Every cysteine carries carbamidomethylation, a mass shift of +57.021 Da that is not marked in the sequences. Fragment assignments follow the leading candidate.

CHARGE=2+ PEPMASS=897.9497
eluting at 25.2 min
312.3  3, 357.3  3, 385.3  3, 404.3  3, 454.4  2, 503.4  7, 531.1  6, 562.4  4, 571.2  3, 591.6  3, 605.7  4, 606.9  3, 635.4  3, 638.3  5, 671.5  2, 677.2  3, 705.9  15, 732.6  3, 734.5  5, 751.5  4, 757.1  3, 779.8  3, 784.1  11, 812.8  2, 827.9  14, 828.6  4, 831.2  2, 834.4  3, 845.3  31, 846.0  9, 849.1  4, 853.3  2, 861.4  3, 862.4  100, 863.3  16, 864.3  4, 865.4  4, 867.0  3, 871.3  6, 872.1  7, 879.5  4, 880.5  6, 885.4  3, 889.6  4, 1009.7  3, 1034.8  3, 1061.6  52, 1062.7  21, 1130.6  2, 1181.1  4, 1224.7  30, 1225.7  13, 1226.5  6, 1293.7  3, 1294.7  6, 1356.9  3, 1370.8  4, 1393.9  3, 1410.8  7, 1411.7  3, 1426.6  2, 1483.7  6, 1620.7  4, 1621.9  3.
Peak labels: [(312.3, "y2 +HR"), (562.4, "y4 +HI"), (1061.6, "y9"), (1224.7, "y10 +Y"), (1410.8, "y11 +W"), (705.9, "y11^2"), (784.1, "y13^2 +GV"), (385.3, "b4"), (571.2, "b5 +W"), (734.5, "b6 +Y"), (1370.8, "b12"), (1483.7, "b13 +I"), (1620.7, "b14 +H"), (357.3, "a4"), (1062.7, "y9 13C"), (1225.7, "y10 13C"), (1411.7, "y11 13C"), (1621.9, "b14 13C")]
Candidate sequences:
1. VEGVWYPSSEVHIHR (0.99)
Mods: none
Error: -0.0 ppm
Matched intensity: 37%
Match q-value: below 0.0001
Measured neutral mass: 1793.885 Da

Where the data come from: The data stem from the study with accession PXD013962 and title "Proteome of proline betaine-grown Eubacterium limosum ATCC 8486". The sample material stems from Eubacterium limosum. The sample: strain: ATCC 8486; material: cells; medium: defined medium with 50 mM proline betaine; treatment: growth substrate proline betaine. Proteolytic enzyme: trypsin. The experiment used Orbitrap Fusion as its mass spectrometer. The fragment scans are low resolution (about ±0.5 m/z).